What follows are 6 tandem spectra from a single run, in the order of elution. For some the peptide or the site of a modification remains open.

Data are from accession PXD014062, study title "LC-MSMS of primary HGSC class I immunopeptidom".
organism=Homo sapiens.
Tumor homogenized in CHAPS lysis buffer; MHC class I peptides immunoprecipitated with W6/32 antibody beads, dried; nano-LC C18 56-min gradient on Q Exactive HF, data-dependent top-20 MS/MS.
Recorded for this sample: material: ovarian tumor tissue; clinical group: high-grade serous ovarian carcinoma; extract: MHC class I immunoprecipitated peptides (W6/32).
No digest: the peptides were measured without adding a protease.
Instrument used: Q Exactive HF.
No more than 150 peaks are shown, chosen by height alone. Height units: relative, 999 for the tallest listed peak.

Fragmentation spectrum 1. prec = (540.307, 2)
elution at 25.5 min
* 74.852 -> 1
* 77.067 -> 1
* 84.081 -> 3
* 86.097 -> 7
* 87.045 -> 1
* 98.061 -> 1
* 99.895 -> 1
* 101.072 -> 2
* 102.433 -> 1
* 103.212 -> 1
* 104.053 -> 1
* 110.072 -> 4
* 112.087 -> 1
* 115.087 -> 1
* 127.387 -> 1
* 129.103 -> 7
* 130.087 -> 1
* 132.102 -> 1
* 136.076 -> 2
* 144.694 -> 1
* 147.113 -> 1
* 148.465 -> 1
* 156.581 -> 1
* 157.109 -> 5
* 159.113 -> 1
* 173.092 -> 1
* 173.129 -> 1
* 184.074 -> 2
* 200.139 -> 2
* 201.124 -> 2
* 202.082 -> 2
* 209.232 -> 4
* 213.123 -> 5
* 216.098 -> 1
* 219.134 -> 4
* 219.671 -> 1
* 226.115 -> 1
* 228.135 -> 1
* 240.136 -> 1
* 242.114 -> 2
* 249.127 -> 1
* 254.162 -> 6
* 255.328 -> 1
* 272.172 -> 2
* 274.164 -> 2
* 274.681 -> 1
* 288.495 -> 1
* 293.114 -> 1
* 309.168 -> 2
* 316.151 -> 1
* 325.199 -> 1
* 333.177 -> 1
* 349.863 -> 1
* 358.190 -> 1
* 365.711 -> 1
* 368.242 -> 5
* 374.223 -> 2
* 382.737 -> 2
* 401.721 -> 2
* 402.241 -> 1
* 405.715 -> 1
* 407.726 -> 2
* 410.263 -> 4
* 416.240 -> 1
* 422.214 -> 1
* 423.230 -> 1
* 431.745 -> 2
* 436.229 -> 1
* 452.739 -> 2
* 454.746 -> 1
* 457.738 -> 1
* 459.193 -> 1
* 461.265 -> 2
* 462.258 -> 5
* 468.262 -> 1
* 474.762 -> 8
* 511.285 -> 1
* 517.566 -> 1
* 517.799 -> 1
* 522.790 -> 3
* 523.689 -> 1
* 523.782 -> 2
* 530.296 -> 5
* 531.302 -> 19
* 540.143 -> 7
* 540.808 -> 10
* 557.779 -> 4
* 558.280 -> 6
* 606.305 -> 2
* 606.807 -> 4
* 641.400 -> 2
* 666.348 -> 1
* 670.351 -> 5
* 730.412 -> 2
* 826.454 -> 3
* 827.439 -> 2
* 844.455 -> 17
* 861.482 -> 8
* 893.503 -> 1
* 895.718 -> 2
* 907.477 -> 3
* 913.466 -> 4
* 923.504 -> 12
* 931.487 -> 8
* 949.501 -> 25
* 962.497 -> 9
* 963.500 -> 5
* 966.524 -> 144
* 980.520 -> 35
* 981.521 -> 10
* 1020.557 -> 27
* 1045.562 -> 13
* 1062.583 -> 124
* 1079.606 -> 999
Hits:
1. RPRHSLNSL: tentative, 60%
Explained peaks: 1079.606 = precursor+, 531.302 = precursor-H2O++, 844.455 = b7-NH3+, 923.504 = y8+, 474.762 = b8++, 931.487 = b8-NH3+, 861.482 = b7+, 86.097 = immonium L/I, 254.162 = b2+, 670.351 = y6+, 530.296 = b4-NH3+, 462.258 = y8++, 410.263 = b3+, 219.134 = y2+, 110.072 = immonium H, 826.454 = y7+, 730.412 = b6-NH3+, 374.223 = b6++, 274.164 = b4++, 201.124 = y2-H2O+, 309.168 = b5-NH3++, 132.102 = y1+, 333.177 = y3+, 365.711 = b6-NH3++, 316.151 = y3-NH3+, 112.087 = immonium R-NH3

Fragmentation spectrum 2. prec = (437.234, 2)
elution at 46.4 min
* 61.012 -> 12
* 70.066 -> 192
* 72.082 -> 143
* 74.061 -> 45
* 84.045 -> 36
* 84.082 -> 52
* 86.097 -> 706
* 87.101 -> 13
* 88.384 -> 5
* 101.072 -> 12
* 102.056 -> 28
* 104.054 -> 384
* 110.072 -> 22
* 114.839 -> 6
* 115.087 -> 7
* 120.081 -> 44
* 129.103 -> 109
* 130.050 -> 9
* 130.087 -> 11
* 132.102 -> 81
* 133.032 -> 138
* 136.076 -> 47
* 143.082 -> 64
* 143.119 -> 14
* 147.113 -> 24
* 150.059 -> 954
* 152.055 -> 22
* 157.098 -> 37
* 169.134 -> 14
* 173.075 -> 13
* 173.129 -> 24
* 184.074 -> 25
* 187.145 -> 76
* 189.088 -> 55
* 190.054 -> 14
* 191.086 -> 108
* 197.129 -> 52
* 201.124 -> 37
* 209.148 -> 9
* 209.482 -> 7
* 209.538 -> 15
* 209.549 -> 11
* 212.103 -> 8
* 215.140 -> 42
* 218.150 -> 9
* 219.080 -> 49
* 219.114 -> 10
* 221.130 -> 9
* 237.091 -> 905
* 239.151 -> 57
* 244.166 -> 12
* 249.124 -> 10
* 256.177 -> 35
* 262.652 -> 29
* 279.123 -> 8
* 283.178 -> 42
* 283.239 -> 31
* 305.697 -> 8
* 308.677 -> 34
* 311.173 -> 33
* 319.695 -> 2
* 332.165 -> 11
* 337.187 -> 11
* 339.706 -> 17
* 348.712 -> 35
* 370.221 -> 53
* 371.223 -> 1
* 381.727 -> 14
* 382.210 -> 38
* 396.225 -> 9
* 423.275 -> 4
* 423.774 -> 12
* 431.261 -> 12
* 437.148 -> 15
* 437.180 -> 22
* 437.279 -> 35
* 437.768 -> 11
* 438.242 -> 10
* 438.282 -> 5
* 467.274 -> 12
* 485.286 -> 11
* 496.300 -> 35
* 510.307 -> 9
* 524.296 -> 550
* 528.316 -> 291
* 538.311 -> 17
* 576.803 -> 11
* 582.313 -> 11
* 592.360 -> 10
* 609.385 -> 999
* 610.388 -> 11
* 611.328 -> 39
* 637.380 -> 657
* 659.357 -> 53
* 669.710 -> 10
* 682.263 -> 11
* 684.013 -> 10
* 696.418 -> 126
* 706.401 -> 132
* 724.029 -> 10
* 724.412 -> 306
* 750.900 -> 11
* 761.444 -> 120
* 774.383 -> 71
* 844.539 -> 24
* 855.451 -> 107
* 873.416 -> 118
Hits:
1. VRGGPGLSM: confident, 99%
Explained peaks: 609.385 = a7+, 150.059 = y1+, 237.091 = y2+, 86.097 = immonium L/I, 637.380 = b7+, 524.296 = b6+, 104.054 = immonium M, 724.412 = b8+, 70.066 = immonium P, 72.082 = immonium V, 706.401 = b8-H2O+, 696.418 = a8+, 239.151 = b2-NH3+, 370.221 = b4+, 219.080 = y2-H2O+, 201.124 = internal LS, 256.177 = b2+, 496.300 = a6+, 262.652 = b6++, 173.129 = internal LS-CO, 87.101 = immonium L/I iso1, 467.274 = b5+, 332.165 = y3-H2O+, 610.388 = a7+ iso1, 212.103 = internal GGP, 371.223 = b4+ iso1

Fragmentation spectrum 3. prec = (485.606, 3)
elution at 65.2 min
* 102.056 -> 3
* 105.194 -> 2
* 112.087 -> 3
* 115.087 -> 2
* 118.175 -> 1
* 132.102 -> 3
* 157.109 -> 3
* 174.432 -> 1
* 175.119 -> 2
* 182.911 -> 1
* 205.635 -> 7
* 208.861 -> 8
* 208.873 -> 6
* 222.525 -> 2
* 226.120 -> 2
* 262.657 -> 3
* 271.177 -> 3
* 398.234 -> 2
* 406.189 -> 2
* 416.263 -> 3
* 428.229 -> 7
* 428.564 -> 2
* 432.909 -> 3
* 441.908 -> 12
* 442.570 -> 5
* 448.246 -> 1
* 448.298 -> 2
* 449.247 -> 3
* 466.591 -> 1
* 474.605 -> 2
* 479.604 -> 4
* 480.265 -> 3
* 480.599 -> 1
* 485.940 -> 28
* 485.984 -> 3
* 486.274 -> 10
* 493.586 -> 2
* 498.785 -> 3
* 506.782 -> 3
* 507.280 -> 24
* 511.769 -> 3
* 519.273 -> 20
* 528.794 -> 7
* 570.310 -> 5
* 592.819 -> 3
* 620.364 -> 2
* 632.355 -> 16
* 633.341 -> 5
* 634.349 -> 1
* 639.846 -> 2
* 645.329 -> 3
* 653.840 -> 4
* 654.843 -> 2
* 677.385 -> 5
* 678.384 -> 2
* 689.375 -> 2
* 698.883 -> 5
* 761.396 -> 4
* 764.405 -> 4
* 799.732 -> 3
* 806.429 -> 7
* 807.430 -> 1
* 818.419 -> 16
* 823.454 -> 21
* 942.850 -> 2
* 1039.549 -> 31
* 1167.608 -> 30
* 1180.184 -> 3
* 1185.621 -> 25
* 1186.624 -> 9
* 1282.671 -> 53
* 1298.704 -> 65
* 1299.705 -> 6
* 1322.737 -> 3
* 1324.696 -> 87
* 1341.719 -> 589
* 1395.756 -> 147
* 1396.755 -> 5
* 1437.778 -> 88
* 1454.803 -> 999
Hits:
1. RPRNLGELCQRL: fairly confident, 90%
Explained peaks: 1454.803 = precursor+, 1298.704 = y11+, 1039.549 = b9+, 1167.608 = b10+, 507.280 = b4-NH3+, 823.454 = b7+, 519.273 = y4+, 632.355 = y5+, 818.419 = y7+, 806.429 = b7-NH3+, 205.635 = b3++, 1299.705 = y11+ iso1, 677.385 = b6-NH3+, 653.840 = b11-NH3++, 479.604 = precursor-H2O+++, 761.396 = y6+, 132.102 = y1+, 102.056 = immonium E, 271.177 = y2-NH3+, 262.657 = b4++, 511.769 = b9-NH3++, 112.087 = immonium R-NH3, 416.263 = y3+, 592.819 = y10-NH3++, 620.364 = b5-NH3+, 678.384 = b6-NH3+ iso1, 807.430 = b7-NH3+ iso1

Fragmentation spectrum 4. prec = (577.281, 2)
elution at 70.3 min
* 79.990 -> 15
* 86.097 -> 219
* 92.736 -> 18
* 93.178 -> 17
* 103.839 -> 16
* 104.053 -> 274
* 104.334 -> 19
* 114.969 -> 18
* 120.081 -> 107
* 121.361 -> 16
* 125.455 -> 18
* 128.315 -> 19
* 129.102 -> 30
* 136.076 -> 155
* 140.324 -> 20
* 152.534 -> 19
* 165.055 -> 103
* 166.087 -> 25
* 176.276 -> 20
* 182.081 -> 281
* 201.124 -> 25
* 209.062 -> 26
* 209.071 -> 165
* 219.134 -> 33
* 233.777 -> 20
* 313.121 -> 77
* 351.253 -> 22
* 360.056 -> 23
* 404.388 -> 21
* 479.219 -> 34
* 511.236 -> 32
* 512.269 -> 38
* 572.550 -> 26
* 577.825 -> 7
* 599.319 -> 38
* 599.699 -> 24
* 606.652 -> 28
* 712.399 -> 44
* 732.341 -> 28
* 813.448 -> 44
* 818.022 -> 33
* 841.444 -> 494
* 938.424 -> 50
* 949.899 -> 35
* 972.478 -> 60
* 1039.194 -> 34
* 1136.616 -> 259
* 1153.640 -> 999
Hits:
1. ALREELEMY: confident, 98%
Explained peaks: 841.444 = b7+, 182.081 = y1+, 104.053 = immonium M, 86.097 = immonium L/I, 136.076 = immonium Y, 313.121 = y2+, 972.478 = b8+, 813.448 = a7+, 712.399 = b6+, 599.319 = b5+

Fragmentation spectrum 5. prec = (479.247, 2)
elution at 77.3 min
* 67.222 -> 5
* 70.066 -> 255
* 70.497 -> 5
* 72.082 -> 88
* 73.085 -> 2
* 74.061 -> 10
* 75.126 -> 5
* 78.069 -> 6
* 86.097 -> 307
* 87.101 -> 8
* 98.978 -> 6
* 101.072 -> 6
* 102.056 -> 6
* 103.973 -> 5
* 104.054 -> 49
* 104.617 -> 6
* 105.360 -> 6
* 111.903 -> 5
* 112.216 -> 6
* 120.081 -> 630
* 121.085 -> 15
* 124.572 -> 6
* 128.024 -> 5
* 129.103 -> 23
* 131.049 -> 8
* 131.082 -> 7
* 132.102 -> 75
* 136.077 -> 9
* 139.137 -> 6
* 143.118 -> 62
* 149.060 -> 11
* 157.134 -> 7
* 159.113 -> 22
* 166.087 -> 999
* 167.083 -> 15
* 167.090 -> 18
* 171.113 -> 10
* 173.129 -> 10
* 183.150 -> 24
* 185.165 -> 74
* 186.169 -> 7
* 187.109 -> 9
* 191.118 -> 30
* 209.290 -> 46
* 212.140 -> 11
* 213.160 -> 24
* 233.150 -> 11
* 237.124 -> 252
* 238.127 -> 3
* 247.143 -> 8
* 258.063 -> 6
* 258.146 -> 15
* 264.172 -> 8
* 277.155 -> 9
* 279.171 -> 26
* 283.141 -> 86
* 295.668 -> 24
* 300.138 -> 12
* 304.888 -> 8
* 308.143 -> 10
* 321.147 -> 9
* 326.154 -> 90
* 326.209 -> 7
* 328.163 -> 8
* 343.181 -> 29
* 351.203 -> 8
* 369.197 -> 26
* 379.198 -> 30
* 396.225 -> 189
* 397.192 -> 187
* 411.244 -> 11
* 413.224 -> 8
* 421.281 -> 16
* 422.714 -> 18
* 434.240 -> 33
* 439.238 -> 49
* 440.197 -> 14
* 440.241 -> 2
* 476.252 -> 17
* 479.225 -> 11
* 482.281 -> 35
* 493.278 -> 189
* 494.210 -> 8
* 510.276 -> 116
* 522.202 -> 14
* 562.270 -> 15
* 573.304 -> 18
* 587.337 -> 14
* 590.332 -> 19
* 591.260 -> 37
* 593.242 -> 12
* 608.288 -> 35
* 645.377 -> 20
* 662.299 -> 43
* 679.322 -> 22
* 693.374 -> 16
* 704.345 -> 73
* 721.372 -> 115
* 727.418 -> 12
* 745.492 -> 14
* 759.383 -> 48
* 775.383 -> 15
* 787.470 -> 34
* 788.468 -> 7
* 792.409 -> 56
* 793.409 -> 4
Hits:
1. IPANPPMAF: confident, 99%
Explained peaks: 166.087 = y1+, 120.081 = immonium F, 86.097 = immonium L/I, 70.066 = immonium P, 237.124 = y2+, 396.225 = b4+, 493.278 = b5+, 397.192 = internal PPMA, 721.372 = b7+, 326.154 = internal PPM, 283.141 = internal PAN, 704.345 = b7-NH3+, 792.409 = b8+, 104.054 = immonium M, 608.288 = internal PANPPM, 379.198 = b4-NH3+, 183.150 = a2+, 590.332 = b6+, 167.090 = y1+ iso1, 573.304 = b6-NH3+, 476.252 = b5-NH3+, 693.374 = a7+, 121.085 = immonium F iso1, 775.383 = b8-NH3+, 562.270 = y5+, 440.197 = internal NPPM, 300.138 = internal PMA, 87.101 = immonium L/I iso1, 264.172 = b3-H2O+, 793.409 = b8+ iso1, 238.127 = y2+ iso1

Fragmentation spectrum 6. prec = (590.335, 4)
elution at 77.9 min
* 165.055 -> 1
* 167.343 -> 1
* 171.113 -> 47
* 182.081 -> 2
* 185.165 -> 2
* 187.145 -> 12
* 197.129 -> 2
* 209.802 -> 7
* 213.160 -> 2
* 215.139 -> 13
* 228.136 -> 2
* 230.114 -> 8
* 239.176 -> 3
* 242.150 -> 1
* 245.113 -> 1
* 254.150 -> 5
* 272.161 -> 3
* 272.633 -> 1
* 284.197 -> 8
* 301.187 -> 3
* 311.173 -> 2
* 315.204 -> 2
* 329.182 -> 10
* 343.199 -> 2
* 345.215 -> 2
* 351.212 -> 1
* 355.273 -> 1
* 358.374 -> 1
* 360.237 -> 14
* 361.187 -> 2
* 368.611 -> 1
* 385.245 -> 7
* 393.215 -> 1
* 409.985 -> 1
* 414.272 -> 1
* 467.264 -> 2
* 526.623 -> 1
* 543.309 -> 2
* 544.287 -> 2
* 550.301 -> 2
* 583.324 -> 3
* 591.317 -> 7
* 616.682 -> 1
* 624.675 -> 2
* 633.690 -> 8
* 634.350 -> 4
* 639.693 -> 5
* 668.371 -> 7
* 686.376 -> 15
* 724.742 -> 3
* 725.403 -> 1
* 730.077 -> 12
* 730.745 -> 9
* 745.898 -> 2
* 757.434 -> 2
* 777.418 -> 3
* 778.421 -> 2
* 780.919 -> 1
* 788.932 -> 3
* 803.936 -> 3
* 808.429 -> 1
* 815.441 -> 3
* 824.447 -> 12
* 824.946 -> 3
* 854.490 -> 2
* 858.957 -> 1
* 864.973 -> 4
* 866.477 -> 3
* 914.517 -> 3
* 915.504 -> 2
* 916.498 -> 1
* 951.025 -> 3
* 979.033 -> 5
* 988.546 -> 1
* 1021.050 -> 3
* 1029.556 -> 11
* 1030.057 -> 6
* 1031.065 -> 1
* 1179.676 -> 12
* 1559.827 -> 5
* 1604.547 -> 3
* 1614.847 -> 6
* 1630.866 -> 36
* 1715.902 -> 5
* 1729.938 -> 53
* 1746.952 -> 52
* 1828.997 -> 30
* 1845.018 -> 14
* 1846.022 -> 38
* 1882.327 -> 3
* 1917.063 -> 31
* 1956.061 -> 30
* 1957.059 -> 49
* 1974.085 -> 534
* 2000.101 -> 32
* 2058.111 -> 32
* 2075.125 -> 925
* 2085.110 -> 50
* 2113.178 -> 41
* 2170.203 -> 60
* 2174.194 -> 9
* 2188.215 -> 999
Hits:
1. AVITGAVVAAVMWRRKSSDRKG: fairly confident, 90%
Explained peaks: 2188.215 = y20+, 2075.125 = y19+, 1974.085 = y18+, 2170.203 = y20-H2O+, 1729.938 = y15-NH3+, 1746.952 = y15+, 1957.059 = y18-NH3+, 171.113 = b2+, 1846.022 = y16+, 1630.866 = y14-NH3+, 2058.111 = y19-NH3+, 1917.063 = y17+, 1828.997 = y16-NH3+, 1956.061 = y18-H2O+, 360.237 = y3+, 215.139 = internal IT, 187.145 = internal IT-CO, 730.077 = y20+++, 824.447 = y14++, 1029.556 = y19-NH3++, 329.182 = internal TGAV, 230.114 = internal TGA, 284.197 = b3+, 385.245 = b4+, 1030.057 = y19-NH3++ iso1, 639.693 = y17+++, 254.150 = internal ITG-H2O, 979.033 = y18-NH3++, 1559.827 = y13-NH3+, 864.973 = y15-H2O++, 788.932 = y13++, 824.946 = y14++ iso1, 777.418 = y7+, 815.441 = y14-H2O++, 914.517 = y16-H2O++, 272.161 = internal ITG, 343.199 = internal ITGA, 185.165 = internal VI-CO, 544.287 = y5-H2O+, 197.129 = internal IT-H2O, 213.160 = internal VI, 467.264 = y8++, 778.421 = y7+ iso1, 228.136 = internal GAV, 915.504 = y8-H2O+, 242.150 = internal VAA